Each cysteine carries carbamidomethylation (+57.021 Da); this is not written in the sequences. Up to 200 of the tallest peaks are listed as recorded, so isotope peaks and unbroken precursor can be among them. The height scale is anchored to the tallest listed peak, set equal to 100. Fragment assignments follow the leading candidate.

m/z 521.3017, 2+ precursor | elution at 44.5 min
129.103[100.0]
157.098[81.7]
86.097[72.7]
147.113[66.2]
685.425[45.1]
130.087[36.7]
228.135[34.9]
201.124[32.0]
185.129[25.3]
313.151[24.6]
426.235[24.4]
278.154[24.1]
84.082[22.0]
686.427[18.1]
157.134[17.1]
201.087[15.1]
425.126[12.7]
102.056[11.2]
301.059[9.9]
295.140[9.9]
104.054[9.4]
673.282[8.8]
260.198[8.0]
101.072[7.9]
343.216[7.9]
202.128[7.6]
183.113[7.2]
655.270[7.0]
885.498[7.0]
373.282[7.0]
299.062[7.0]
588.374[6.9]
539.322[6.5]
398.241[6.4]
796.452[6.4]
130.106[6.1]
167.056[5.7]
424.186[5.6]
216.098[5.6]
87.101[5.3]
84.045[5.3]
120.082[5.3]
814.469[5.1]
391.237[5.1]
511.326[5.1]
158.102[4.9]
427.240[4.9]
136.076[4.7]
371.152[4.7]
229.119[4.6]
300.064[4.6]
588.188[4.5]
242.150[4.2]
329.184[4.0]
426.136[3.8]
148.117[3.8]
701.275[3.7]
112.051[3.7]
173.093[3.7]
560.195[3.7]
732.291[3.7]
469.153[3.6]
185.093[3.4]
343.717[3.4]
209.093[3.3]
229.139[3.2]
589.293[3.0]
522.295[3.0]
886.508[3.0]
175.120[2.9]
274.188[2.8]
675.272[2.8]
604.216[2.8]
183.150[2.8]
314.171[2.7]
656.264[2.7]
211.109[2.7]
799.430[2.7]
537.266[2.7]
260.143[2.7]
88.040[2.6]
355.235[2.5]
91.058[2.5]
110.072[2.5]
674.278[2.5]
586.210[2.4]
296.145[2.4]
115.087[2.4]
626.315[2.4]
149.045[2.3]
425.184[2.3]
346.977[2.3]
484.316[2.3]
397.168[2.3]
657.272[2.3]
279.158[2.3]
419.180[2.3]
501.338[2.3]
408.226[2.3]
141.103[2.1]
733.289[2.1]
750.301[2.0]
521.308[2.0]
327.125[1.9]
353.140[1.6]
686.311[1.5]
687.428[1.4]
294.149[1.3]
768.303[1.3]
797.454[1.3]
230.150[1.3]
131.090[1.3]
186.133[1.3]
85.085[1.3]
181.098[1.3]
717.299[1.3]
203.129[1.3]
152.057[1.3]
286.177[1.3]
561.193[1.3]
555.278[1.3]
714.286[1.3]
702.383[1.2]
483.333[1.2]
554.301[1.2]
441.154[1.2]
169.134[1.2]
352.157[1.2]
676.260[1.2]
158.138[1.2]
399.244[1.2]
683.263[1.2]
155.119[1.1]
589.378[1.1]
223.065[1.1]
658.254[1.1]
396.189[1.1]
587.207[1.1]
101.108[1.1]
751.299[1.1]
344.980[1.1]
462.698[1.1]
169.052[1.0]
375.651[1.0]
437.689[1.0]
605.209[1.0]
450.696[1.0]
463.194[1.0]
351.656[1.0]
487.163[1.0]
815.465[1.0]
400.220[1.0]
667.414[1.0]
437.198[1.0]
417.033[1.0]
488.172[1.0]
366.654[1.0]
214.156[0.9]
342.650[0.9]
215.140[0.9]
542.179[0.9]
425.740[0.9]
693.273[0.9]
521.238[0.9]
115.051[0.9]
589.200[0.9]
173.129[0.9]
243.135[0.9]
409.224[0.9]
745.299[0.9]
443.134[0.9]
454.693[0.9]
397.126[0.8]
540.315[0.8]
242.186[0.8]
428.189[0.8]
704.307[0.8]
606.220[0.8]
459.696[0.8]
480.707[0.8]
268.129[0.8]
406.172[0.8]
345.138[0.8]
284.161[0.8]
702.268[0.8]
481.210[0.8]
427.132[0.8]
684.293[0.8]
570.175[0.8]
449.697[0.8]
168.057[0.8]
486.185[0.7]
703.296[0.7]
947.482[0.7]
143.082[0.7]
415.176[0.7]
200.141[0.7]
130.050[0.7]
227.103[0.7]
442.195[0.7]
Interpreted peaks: 147.113 = y1 | 260.198 = y2 | 373.282 = y3 | 501.338 = y4 | 588.374 = y5 | 685.425 = y6 | 343.216 = y6^2 | 814.469 = y7 | 885.498 = y8 | 157.098 = b1 | 228.135 = b2 | 130.087 = y1-17 | 242.186 = y2-18 | 483.333 = y4-18 | 484.316 = y4-17 | 286.177 = y5-17^2 | 667.414 = y6-18 | 796.452 = y7-18 | 129.103 = a1 | 200.141 = a2 | 329.184 = a3 | 173.093 = AE-28 internal | 185.093 = PS internal | 201.087 = AE internal | 209.093 = EP-18 internal | 214.156 = QL-28 internal | 216.098 = SQ internal | 227.103 = EP internal | 242.150 = QL internal | 295.140 = PSQ-18 internal | 313.151 = PSQ internal | 355.235 = QLL internal | 426.235 = PSQL internal | 442.195 = EPSQ internal | 539.322 = PSQLL internal | 84.045 = Imm-E-18 | 84.082 = Imm-K-17 | 86.097 = Imm-L/I | 101.072 = Imm-Q | 101.108 = Imm-K | 102.056 = Imm-E | 85.085 = Imm-K-17 13C | 87.101 = Imm-L/I 13C | 130.106 = a1 13C | 131.090 = y1-17 13C | 148.117 = y1 13C | 158.102 = b1 13C | 229.139 = b2 13C | 296.145 = PSQ-18 internal 13C | 343.717 = y6^2 13C | 427.240 = PSQL internal 13C | 589.378 = y5 13C | 686.427 = y6 13C | 687.428 = y6 13C2 | 797.454 = y7-18 13C | 815.465 = y7 13C | 886.508 = y8 13C
Putative peptide: [Carbamyl]-LAEPSQLLK
Assignment confidence: very high
Not ruled out: nothing close
Modified residues: carbamylation on the N-terminus; Molecular formula: C46H80N12O15; Calculated monoisotopic mass: 1040.5866 Da; Matched intensity: 64%; Protein: Junction plakoglobin (JUP, P14923); Protein positions: 116-124; Organism: Homo sapiens

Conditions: The biological source of the sample is Homo sapiens. The sample: material: lung tissue; clinical group: lung squamous cell carcinoma tumor; method: label-free LC-MS/MS, Q Exactive, basic reversed-phase fractionation; fraction: bRPLC fraction 04. The protein sample was treated with trypsin for digestion. Fragmented by HCD.